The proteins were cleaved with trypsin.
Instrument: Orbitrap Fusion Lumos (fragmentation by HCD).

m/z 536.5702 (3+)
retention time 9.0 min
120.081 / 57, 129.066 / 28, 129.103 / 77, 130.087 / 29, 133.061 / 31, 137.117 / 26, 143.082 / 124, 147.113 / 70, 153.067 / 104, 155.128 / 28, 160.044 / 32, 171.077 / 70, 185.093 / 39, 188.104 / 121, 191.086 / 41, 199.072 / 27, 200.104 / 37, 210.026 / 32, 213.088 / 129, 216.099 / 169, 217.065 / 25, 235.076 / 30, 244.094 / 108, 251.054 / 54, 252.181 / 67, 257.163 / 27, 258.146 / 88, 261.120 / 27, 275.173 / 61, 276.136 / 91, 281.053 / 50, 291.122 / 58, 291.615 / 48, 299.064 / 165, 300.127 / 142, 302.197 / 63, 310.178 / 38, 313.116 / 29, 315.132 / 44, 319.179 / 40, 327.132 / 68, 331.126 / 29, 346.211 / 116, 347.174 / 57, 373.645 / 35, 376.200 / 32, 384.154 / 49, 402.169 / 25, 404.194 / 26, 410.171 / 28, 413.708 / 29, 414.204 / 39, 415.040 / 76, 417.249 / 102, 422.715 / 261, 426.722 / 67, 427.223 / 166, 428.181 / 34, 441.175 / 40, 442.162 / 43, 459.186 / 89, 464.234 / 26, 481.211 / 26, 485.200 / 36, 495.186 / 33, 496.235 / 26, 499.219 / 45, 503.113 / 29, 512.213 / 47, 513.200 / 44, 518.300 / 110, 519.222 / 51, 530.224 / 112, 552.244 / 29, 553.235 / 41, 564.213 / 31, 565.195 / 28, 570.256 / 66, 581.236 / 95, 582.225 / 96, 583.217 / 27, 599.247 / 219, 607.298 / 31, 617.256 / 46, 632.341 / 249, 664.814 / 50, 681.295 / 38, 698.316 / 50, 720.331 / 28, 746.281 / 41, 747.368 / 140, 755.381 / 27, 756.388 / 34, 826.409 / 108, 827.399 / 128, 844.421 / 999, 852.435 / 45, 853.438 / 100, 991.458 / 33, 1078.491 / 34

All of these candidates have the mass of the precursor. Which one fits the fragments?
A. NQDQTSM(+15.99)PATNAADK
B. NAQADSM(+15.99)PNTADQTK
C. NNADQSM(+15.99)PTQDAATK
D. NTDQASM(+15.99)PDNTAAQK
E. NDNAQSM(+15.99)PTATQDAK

Answer: D
The counts of b and y ions that match are 1 for A, 1 for B, 2 for C, 17 for D and 1 for E.

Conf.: 0.99
Peak annotations:
- y1-H2O, 129.103
- y1-NH3, 130.087
- internal AA, 143.082
- y1, 147.113
- internal PD-CO, 185.093
- a2, 188.104
- b2-NH3, 199.072
- internal QA, 200.104
- internal PD, 213.088
- b2, 216.099
- internal SM(+15.99)-H2O, 217.065
- internal SM(+15.99), 235.076
- internal DQ, 244.094
- y2-H2O, 257.163
- y2-NH3, 258.146
- y2, 275.173
- b3-H2O, 313.116
- internal DQA, 315.132
- internal PDN, 327.132
- b3, 331.126
- y3, 346.211
- y8-H2O^2+, 413.708
- y8-NH3^2+, 414.204
- y4, 417.249
- y8^2+, 422.715
- internal PDNT, 428.181
- b4-H2O, 441.175
- b4-NH3, 442.162
- b4, 459.186
- y9-CH4SO^2+, 464.234
- y9^2+, 496.235
- internal PDNTA, 499.219
- b5-H2O, 512.213
- b5-NH3, 513.200
- y5, 518.300
- b5, 530.224
- internal PDNTAA, 570.256
- b6-H2O, 599.247
- b6, 617.256
- y6, 632.341
- b7-H2O, 746.281
- y7, 747.368
- y8-H2O, 826.409
- y8-NH3, 827.399
- y8, 844.421
- y9, 991.458
- y10, 1078.491